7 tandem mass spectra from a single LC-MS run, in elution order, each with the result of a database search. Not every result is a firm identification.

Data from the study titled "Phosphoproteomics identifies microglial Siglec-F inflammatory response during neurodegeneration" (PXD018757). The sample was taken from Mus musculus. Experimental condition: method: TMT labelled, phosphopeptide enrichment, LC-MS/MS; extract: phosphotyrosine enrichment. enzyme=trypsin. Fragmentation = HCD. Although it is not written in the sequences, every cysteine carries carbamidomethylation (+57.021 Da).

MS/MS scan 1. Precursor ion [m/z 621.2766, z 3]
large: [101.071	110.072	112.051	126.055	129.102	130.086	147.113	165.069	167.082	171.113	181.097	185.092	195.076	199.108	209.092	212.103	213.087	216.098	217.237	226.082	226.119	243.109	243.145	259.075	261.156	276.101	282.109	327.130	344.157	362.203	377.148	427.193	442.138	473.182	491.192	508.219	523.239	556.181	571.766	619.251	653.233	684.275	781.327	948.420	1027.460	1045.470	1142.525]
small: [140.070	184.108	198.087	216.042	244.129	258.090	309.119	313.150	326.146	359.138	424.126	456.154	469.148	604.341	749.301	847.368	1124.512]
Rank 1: M[Oxidation]QTNQTPPTY[Phospho]NKTNK
Reliability: 0.99
Other contenders: none
Modifications: oxidation on M1 and phosphorylation on Y10 | Calculated monoisotopic mass: 1860.8077 Da | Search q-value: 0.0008 | Source protein: V-type proton ATPase 116 kDa subunit a 1 (Atp6v0a1, Q9Z1G4) | Residues: 362-376 | Protein's organism: Mus musculus | Residues whose order the peaks leave open: M1-Q2, N11-K12
Explained peaks: 147.113 (y1); 261.156 (y2); 362.203 (y3); 604.341 (y5); 847.368 (y6); 948.420 (y7); 1045.470 (y8); 523.239 (y8(2+)); 1142.525 (y9); 571.766 (y9(2+)); 276.101 (b2); 377.148 (b3); 491.192 (b4); 619.251 (b5); 129.102 (y1-H2O); 130.086 (y1-NH3); 243.145 (y2-H2O); 244.129 (y2-NH3); 1027.460 (y8-H2O); 1124.512 (y9-H2O); 212.103 (b2-CH4SO); 258.090 (b2-H2O); 259.075 (b2-NH3); 313.150 (b3-CH4SO); 359.138 (b3-H2O); 427.193 (b4-CH4SO); 473.182 (b4-H2O); 326.146 (internal-QTN-H2O); 344.157 (internal-QTN); 424.126 (internal-PTY[Phospho]-H2O); 442.138 (internal-PTY[Phospho]); 556.181 (internal-PTY[Phospho]N); 653.233 (internal-PPTY[Phospho]N); 684.275 (internal-PTY[Phospho]NK); 781.327 (internal-PPTY[Phospho]NK); 101.071 (imm. Q); 216.042 (imm. Y(ph))

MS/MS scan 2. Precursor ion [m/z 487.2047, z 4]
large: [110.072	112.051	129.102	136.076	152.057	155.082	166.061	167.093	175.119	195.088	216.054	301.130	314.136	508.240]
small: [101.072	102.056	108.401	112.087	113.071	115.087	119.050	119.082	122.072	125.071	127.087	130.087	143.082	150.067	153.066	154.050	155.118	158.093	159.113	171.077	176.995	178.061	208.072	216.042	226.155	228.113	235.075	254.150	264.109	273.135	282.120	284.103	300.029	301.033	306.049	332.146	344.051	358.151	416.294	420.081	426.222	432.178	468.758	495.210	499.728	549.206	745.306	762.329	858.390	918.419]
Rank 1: YHGHSM[Oxidation]SDPGVSY[Phospho]RTR
Reliability: 0.85
Other contenders: none
Modifications: oxidation on M6 and phosphorylation on Y13 | Calculated monoisotopic mass: 1944.7938 Da | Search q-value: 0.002 | Source protein: Pyruvate dehydrogenase E1 component subunit alpha, somatic form, mitochondrial (Pdha1, P35486) | Residues: 289-304 | Protein's organism: Mus musculus | Residues whose order the peaks leave open: Y1-H2, S5-D8, G10-V11, S12-T15
Explained peaks: 175.119 (y1); 762.329 (y5); 918.419 (y7); 508.240 (y8(2+)); 301.130 (b2); 358.151 (b3); 495.210 (b4); 158.093 (y1-NH3); 745.306 (y5-NH3); 499.728 (y8-NH3(2+)); 273.135 (a2); 254.150 (internal-PGV); 264.109 (internal-GHS-H2O); 282.120 (internal-GHS); 332.146 (internal-HGH); 110.072 (imm. H); 112.087 (imm. R-NH3); 136.076 (imm. Y); 216.042 (imm. Y(ph))

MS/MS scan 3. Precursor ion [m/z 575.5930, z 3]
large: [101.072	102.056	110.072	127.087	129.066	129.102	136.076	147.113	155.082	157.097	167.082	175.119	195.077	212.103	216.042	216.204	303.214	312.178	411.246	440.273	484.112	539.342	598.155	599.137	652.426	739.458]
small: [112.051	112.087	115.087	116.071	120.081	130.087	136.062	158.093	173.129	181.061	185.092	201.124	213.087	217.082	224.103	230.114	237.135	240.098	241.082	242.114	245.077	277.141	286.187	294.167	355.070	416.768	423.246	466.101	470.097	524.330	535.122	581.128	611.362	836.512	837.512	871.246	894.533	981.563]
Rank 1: QEY[Phospho]DESGPSIVHRK
Reliability: 0.99
Other contenders: none
Modifications: phosphorylation on Y3 | Calculated monoisotopic mass: 1723.7567 Da | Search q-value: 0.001 | Residues whose order the peaks leave open: Q1-G7
Explained peaks: 147.113 (y1); 303.214 (y2); 440.273 (y3); 539.342 (y4); 652.426 (y5); 739.458 (y6); 836.512 (y7); 129.102 (y1-H2O); 130.087 (y1-NH3); 286.187 (y2-NH3); 423.246 (y3-NH3); 240.098 (b2-H2O); 241.082 (b2-NH3); 484.112 (b3-NH3); 598.155 (b4-H2O); 599.137 (b4-NH3); 871.246 (b7-H2O); 101.072 (a1); 230.114 (a2); 224.103 (internal-SGP-H2O); 242.114 (internal-SGP); 102.056 (imm. E); 110.072 (imm. H); 112.087 (imm. R-NH3); 136.076 (imm. Y); 216.042 (imm. Y(ph))

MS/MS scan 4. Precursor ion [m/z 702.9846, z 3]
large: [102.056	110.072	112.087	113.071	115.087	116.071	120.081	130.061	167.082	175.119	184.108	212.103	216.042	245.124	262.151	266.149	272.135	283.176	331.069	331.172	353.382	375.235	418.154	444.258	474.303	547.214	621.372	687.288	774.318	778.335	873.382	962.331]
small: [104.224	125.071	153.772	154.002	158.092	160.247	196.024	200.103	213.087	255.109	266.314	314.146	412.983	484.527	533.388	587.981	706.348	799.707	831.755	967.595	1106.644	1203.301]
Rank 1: RDYEVDGRDY[Phospho]HFVISR
Reliability: 0.90
Other contenders: none
Modifications: phosphorylation on Y10 | Calculated monoisotopic mass: 2105.9320 Da | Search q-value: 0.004 | Source protein: Disks large homolog 2 (Dlg2, Q91XM9) | Residues: 699-714 | Protein's organism: Mus musculus | Residues whose order the peaks leave open: R1-D2, Y3-D6, G7-H11
Explained peaks: 175.119 (y1); 262.151 (y2); 375.235 (y3); 474.303 (y4); 621.372 (y5); 272.135 (b2); 778.335 (b6); 158.092 (y1-NH3); 245.124 (y2-NH3); 255.109 (b2-NH3); 547.214 (b4-NH3); 102.056 (imm. E); 110.072 (imm. H); 112.087 (imm. R-NH3); 120.081 (imm. F); 216.042 (imm. Y(ph))

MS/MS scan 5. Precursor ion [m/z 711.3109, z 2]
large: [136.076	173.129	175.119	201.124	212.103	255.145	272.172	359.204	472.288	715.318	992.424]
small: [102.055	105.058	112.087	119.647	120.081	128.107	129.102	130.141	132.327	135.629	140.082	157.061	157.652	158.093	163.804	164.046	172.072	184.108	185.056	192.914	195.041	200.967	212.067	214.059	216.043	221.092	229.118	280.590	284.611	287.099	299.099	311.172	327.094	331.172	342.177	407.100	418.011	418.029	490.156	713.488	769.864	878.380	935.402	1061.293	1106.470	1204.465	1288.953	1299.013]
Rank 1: SLDNGGYY[Phospho]ISPR
Reliability: 0.95
Other contenders: none
Modifications: phosphorylation on Y8 | Calculated monoisotopic mass: 1420.6024 Da | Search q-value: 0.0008 | Residues whose order the peaks leave open: S1-L2
Explained peaks: 175.119 (y1); 272.172 (y2); 359.204 (y3); 472.288 (y4); 715.318 (y5); 878.380 (y6); 935.402 (y7); 992.424 (y8); 1106.470 (y9); 201.124 (b2); 158.093 (y1-NH3); 255.145 (y2-NH3); 342.177 (y3-NH3); 1204.465 (y10-NH3); 173.129 (a2); 172.072 (internal-NG); 221.092 (internal-GY); 229.118 (internal-LD); 287.099 (internal-DNG); 407.100 (internal-YY[Phospho]); 112.087 (imm. R-NH3); 136.076 (imm. Y); 216.043 (imm. Y(ph))

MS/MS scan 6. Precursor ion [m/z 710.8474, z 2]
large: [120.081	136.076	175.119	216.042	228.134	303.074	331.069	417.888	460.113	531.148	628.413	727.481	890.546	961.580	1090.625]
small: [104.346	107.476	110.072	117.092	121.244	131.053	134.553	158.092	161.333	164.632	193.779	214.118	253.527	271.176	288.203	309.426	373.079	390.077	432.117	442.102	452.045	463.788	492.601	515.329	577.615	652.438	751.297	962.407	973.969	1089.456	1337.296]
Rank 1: SY[Phospho]EAYVLNIIR
Reliability: 0.99
Other contenders: none
Modifications: phosphorylation on Y2 | Calculated monoisotopic mass: 1419.6799 Da | Source protein: Sodium/potassium-transporting ATPase subunit beta-1 (Atp1b1, P14094) | Residues: 97-107 | Protein's organism: Mus musculus | Residues whose order the peaks leave open: S1-Y2, N8-I9
Explained peaks: 175.119 (y1); 288.203 (y2); 515.329 (y4); 628.413 (y5); 727.481 (y6); 890.546 (y7); 961.580 (y8); 1090.625 (y9); 331.069 (b2); 460.113 (b3); 531.148 (b4); 158.092 (y1-NH3); 271.176 (y2-NH3); 442.102 (b3-H2O); 303.074 (a2); 432.117 (a3); 228.134 (internal-LN); 373.079 (internal-Y[Phospho]E); 136.076 (imm. Y); 216.042 (imm. Y(ph))

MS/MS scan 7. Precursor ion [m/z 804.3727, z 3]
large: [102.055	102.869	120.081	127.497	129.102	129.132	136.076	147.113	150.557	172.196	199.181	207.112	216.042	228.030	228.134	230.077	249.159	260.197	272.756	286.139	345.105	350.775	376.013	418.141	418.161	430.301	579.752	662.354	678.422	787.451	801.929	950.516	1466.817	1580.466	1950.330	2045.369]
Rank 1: IINDDQSFY[Phospho]ADVYLEDGLIK
Reliability: 0.75
Other contenders: IINDDQS[Phospho]FYADVYLEDGLIK (0.10)
The site of the modification is ambiguous.
Source protein: Dihydropyrimidinase-related protein 1 (Crmp1, P97427) | Residues: 24-43 | Protein's organism: Mus musculus
Explained peaks (top candidate): 147.113 (y1); 260.197 (y2); 430.301 (y4); 787.451 (y7); 950.516 (y8); 129.102 (y1-H2O); 199.181 (a2); 286.139 (internal-ADV); 345.105 (internal-NDD); 102.055 (imm. E); 120.081 (imm. F); 136.076 (imm. Y); 216.042 (imm. Y(ph))